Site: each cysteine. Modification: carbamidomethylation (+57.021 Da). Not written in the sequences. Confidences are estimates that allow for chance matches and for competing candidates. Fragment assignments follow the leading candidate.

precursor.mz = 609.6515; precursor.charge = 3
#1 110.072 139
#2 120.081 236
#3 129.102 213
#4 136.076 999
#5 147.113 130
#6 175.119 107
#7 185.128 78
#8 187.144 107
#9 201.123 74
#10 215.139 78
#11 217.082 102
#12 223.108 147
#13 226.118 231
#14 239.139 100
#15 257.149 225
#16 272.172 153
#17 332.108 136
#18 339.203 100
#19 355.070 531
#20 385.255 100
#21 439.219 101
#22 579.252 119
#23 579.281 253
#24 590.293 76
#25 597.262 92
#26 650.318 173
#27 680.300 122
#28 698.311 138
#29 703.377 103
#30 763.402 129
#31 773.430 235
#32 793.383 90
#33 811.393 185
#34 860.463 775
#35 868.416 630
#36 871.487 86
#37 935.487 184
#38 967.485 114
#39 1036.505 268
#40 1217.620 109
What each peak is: 175.12 y1+ +R, 272.17 y2+ +P, 385.26 y3+ +L, 773.43 y6+ +YPQ, 860.46 y7+ +S, 597.26 b6+, 698.31 b7+ +T, 811.39 b8+ +L, 868.42 b9+ +G, 967.49 b10+ +V, 579.25 b6-H2O+, 680.30 b7-H2O+, 793.38 b8-H2O+, 1036.51 b11-H2O+, 187.14 internal TL-CO, 201.12 internal VT, 215.14 internal TL, 226.12 internal PQ, 339.20 internal PQL, 110.07 immonium H, 136.08 immonium Y
Putative peptide: ASDHSVTLGVSYPQLPR, near certain, 99%
Modifications: none
Molecular formula: C80H127N23O26
Theoretical neutral mass: 1825.9323 Da
Precursor error: +0.2 ppm
Matched intensity: 61%
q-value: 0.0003
From protein: E3 ubiquitin-protein ligase TRIM65 (TRIM65, Q6PJ69)
Organism: Homo sapiens
Measured neutral mass: 1825.933 Da

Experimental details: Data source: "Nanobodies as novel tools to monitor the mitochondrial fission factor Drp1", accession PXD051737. In terms of species, the sample is from Homo sapiens. Recorded for this sample: strain: HEK293; material: cell lysate pull-down (bound fraction); extract: nanotrap immunoprecipitation. enzyme=trypsin. Measured on Q Exactive HF. The software merged each recognised isotope cluster into one peak at charge 1.